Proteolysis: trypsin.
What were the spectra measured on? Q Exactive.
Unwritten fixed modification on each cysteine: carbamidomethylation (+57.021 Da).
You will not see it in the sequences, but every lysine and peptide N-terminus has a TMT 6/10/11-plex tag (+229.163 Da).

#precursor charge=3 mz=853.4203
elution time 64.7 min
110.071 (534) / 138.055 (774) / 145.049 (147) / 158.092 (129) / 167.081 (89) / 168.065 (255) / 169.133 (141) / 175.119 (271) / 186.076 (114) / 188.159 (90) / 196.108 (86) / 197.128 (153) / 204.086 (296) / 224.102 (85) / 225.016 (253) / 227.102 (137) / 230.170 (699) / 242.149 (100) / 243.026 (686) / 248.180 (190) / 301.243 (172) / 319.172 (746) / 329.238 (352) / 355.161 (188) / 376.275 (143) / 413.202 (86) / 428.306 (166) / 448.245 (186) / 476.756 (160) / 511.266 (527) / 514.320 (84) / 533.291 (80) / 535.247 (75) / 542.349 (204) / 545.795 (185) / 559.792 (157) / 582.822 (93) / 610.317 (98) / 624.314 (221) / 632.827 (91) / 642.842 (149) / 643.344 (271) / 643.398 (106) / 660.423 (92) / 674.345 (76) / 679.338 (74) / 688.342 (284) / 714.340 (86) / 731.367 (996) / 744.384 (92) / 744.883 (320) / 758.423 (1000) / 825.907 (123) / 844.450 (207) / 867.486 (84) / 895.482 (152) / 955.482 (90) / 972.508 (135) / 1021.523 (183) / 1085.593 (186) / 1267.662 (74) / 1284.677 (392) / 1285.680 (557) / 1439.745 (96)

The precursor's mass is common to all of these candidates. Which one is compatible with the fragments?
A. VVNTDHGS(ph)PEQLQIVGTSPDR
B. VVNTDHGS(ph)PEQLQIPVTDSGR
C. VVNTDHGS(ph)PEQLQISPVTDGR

Best fit: B
b and y ion matches: 14 for A, 16 for B and 14 for C.

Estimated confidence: very high
Peaks accounted for: b(5) (758.42) | y(7) (731.37) | y(3) (319.17) | tag ion (230.17) | H immonium (110.07) | b(8)-H3PO4^2 (511.27) | b(1) (329.24) | b(12)-H3PO4^2 (744.88) | b(11)-H3PO4^2 (688.34) | y(1) (175.12) | b(10)-H3PO4^2 (624.31) | y(8) (844.45) | b(3) (542.35) | internal-PEQ (355.16) | b(6)^2 (448.25) | y(10) (1085.59) | b(8)-H3PO4 (1021.52) | a(1) (301.24) | b(2) (428.31) | b(7)^2 (476.76) | b(9)-H3PO4^2 (559.79) | internal-PV (197.13) | b(6) (895.48) | internal-PV-CO (169.13) | internal-PE (227.10) | y(9) (972.51) | y(1)-NH3 (158.09) | b(4) (643.40) | internal-QL (242.15) | y(13) (1439.75) | y(9)-NH3 (955.48) | y(7)-NH3 (714.34) | internal-PVTD (413.20) | a(6) (867.49) | y(5) (535.25)